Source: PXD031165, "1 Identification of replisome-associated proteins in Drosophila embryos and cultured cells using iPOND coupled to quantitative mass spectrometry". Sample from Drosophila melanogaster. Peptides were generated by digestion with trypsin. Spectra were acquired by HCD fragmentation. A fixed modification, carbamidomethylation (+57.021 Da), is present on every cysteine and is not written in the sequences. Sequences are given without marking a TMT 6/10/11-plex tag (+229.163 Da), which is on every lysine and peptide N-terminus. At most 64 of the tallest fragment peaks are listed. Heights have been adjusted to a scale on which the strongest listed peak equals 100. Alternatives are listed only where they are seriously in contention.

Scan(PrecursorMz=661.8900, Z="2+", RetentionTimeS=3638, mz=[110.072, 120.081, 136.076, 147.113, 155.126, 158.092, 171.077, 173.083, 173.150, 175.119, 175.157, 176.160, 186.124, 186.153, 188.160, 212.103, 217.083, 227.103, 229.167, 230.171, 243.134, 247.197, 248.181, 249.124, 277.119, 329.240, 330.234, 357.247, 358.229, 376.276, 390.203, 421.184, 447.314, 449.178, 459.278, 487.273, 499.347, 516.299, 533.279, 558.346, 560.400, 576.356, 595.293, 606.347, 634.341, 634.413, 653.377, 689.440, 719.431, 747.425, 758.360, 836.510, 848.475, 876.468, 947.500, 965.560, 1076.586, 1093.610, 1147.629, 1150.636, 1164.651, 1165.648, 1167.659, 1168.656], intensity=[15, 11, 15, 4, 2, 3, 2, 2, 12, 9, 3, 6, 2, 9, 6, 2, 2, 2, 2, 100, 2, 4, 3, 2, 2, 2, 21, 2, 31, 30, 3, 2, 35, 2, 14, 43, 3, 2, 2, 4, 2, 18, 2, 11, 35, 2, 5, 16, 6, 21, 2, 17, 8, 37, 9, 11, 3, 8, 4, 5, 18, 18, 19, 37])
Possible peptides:
1. QEFLEAK | near certain
Elemental formula: C55[13C]8H101N11[15N]2O17 | Intensity explained: 67% | Cleavages seen: 6 of 6 | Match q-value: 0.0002 | From protein: Charged multivesicular body protein 4 (shrb, Q8T0Q4) | Measured neutral mass: 1321.765 Da
Interpreted peaks:
120.08,immonium F
230.17,cleaved tag
243.13,int(LE)
249.12,int(EF-CO)
277.12,int(EF)
330.23,a1
358.23,b1
376.28,y1
390.20,int(EFL)
447.31,y2
459.28,a2
487.27,b2
558.35,y3-H2O
576.36,y3
606.35,a3
634.34,b3
653.38,precursor-NH3^2
689.44,y4
719.43,a4
747.43,b4
836.51,y5
848.48,a5
876.47,b5
947.50,b6
965.56,y6